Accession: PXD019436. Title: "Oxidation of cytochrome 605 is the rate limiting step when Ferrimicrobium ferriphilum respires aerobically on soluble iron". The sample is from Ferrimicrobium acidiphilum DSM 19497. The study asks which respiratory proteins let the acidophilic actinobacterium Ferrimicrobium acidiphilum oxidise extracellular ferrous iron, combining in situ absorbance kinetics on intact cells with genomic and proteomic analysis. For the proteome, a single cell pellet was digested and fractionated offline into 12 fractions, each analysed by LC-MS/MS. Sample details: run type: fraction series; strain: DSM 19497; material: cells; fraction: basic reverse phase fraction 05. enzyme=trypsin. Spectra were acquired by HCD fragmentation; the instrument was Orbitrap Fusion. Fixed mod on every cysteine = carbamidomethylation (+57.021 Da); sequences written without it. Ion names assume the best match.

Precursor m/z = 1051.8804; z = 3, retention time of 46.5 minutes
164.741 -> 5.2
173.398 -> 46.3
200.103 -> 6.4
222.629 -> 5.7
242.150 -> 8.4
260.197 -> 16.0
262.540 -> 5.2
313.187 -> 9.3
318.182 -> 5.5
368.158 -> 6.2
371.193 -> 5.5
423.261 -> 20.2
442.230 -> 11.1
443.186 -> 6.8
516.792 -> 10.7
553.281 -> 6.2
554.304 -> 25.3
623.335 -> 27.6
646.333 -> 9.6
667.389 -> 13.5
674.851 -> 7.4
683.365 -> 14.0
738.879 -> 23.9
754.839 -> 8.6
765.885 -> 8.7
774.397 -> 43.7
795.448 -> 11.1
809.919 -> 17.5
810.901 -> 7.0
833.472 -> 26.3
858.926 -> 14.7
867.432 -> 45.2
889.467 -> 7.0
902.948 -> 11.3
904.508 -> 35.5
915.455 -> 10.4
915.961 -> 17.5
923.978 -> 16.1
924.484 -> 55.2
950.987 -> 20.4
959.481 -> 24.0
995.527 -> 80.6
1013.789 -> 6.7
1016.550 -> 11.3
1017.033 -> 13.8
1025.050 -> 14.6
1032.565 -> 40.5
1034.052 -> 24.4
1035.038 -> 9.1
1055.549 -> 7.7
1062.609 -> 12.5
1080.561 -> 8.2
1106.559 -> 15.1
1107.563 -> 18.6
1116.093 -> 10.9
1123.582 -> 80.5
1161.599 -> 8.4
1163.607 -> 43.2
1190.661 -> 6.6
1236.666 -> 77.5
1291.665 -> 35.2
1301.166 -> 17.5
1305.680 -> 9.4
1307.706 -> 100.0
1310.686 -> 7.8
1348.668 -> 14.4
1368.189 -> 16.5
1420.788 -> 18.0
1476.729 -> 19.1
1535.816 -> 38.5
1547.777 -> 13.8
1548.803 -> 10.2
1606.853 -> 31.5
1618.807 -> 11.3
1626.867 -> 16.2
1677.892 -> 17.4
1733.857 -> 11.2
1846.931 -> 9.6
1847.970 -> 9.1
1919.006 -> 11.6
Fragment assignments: 260.20: y2 +LK, 423.26: y3 +Y, 554.30: y4 +M, 667.39: y5 +I, 795.45: y6 +Q, 924.48: y7 +E, 995.53: y8 +A, 1123.58: y9 +Q, 1236.67: y10 +I, 1307.71: y11 +A, 1420.79: y12 +I, 1535.82: y13 +D, 1606.85: y14 +A, 1677.89: y15 +A, 623.34: b5, 833.47: b7 +PL, 904.51: b8 +A, 1032.57: b9 +Q, 516.79: b9++, 1163.61: b10 +M, 1291.67: b11 +Q, 646.33: b11++, 674.85: b12++ +G, 1476.73: b13 +Q, 738.88: b13++, 1547.78: b14 +A, 774.40: b14++, 1618.81: b15 +A, 809.92: b15++, 1733.86: b16 +D, 867.43: b16++, 1846.93: b17 +I, 923.98: b17++, 959.48: b18++ +A, 1106.56: y9-NH3, 765.89: b14-NH3++, 858.93: b16-NH3++, 915.46: b17-NH3++, 950.99: b18-NH3++, 200.10: int. AQ, 242.15: int. IQ, 313.19: int. LAQ, 371.19: int. EQI, 442.23: int. IQAE, 915.96: b17-NH3++ iso1, 1107.56: y9-NH3 iso1
Best match: ILMHQPLAQMQGQAADIAIQAEQIMYLK
Reliability: high
Could also be: -
Calculated mass: 3152.6185 Da
Intensity explained: 76%
Protein's organism: Ferrimicrobium acidiphilum
Neutral mass: 3152.619 Da
Order taken from the database: I1-Q5, P6-L7, L27-K28